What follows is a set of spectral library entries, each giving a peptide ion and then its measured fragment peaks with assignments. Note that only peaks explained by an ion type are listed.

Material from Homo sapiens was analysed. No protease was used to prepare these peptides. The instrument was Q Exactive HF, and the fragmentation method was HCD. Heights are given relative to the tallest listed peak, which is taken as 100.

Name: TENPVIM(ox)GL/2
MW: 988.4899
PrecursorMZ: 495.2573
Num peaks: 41
70.0664 9 immonium P
72.0821 9 immonium V
74.0614 7 a1
84.0457 3 immonium E-18
86.0977 100 immonium L/I
87.0566 5 immonium N
102.0563 4 immonium E
132.1031 40 y1
169.1349 5 internal PV-28
171.1142 3 y2-18
177.0708 1 internal M(ox)G-28
189.1250 22 y2
197.1301 6 internal PV
203.1043 17 a2
205.0659 6 internal M(ox)G
212.1047 3 internal NP
213.0890 1 b2-18
231.0995 18 b2
261.1289 5 internal IM(ox)
272.1626 6 y3-64
310.2150 4 internal PVI
311.1739 8 internal NPV
318.1506 3 y3-18
327.1331 3 b3-18
328.1170 1 b3-17
336.1613 12 y3
345.1434 10 b3
385.2480 2 y4-64
424.2592 2 internal NPVI
425.1698 2 b4-17
442.1966 3 b4
449.2474 3 y4
457.2516 3 internal PVIM(ox)
513.2705 3 a5
524.2394 2 b5-17
541.2663 6 b5
581.3709 3 y6-64
637.3260 2 b6-17
645.3673 3 y6
654.3528 4 b6
695.4149 2 y7-64
Est. probability: 0.99

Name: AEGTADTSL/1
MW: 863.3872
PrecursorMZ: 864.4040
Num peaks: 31
74.0614 10 immonium T
84.0457 12 immonium E-18
86.0977 8 immonium L/I
102.0560 7 immonium E
132.1035 8 y1
173.0936 42 a2
201.0885 70 b2
219.1360 36 y2
230.1155 22 a3
258.1109 45 b3
270.1106 48 internal EGT-18
288.1213 72 internal EGT
302.1730 10 y3-18
320.1849 22 y3
331.1639 16 a4
341.1485 100 b4-18
345.1435 75 internal GTAD
359.1588 52 b4
375.1537 18 internal ADTS
389.1692 18 internal TADT
402.2021 21 a5
412.1860 55 b5-18
417.2023 22 y4-18
430.1967 20 b5
435.2105 12 y4
488.2392 17 y5-18
527.2131 42 b6-18
545.2245 27 b6
628.2579 31 b7-18
664.3199 11 y7
715.2942 16 b8-18
Est. probability: 0.99

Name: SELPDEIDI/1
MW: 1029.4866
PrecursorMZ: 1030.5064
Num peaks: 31
84.0456 2 immonium E-18
86.0977 15 immonium L/I
189.0885 2 a2
217.0837 24 b2
229.1203 4 y2-18
247.1312 4 y2
324.1216 1 internal PDE-18
326.1728 4 internal LPD
330.1684 13 b3
340.1528 4 internal DEI-18
342.1322 100 internal PDE
342.2053 2 y3-18
358.1633 6 internal DEI
360.2155 1 y3
409.2108 7 b4-18
427.2221 24 b4
455.2171 59 internal ELPD
473.1909 3 internal DEID
524.2389 5 b5-18
542.2513 5 b5
570.2453 48 internal PDEID
643.2989 6 a6
653.2827 12 b6-18
671.2935 14 b6
683.3297 11 y6-18
701.3400 36 y6
756.3858 5 a7
766.3704 3 b7-18
784.3754 5 b7
814.4278 7 y7
899.4131 1 b8
Est. probability: 0.99

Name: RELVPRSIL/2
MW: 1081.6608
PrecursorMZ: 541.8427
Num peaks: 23
84.0457 8 immonium E-18
86.0978 100 immonium L/I
102.0564 9 immonium E
112.0883 8 immonium R-17
132.1033 23 y1
245.1880 5 y2
269.1270 5 b2-17
286.1545 5 b2
367.7213 3 b6-17^2+
376.2355 20 b6^2+
411.2386 9 b7-17^2+
419.7521 11 b7^2+
476.2948 11 b8^2+
498.3079 24 b4
532.8379 9 parent-18^2+
533.3294 73 parent-17^2+
568.3510 5 y5-17
585.3776 9 y5
684.4472 5 y6
734.4347 4 b6-17
797.5314 10 y7
821.4709 11 b7-17
926.5740 11 y8
Est. probability: 0.99

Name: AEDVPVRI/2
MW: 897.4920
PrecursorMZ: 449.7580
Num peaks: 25
70.0665 32 immonium P
72.0821 36 immonium V
84.0457 12 immonium E-18
86.0978 92 immonium L/I
88.0407 3 immonium D
102.0563 33 immonium E
112.0884 3 immonium R-17
132.1031 9 y1
169.1348 5 internal VP-28
173.0938 84 a2
197.1302 8 internal VP
201.0888 54 b2
217.0836 3 internal ED-28
227.0687 4 internal ED-18
242.6682 11 y4^2+
245.0790 9 internal ED
288.2062 3 y2
298.1049 3 b3-18
316.1167 66 b3
353.2329 5 internal PVR
387.2741 3 y3
467.3000 10 y4-17
484.3284 100 y4
583.3974 26 y5
698.4254 44 y6
Est. probability: 0.99

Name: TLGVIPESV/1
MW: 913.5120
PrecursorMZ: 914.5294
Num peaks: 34
70.0664 22 immonium P
72.0821 12 immonium V
74.0614 2 a1
84.0456 5 immonium E-18
86.0977 18 immonium L/I
102.0563 2 immonium E
118.0878 1 y1
129.1035 18 internal GV-28
157.0985 2 internal GV
183.1501 2 internal IP-28
187.1097 1 y2-18
187.1458 5 a2
199.1095 13 internal PE-28
205.1199 5 y2
211.1457 2 internal IP
215.1410 13 b2
227.1045 57 internal PE
270.1837 8 internal LGV
272.1627 27 b3
310.2149 1 internal VIP
314.1374 15 internal PES
316.1524 3 y3-18
334.1634 3 y3
340.1890 3 internal IPE
343.2368 33 a4
353.2213 17 b4-18
367.2371 2 internal GVIP
371.2321 52 b4
413.2066 9 y4-18
431.2173 100 y4
456.3221 10 a5
466.3067 12 b5-18
484.3161 9 b5
544.3004 10 y5
Est. probability: 0.99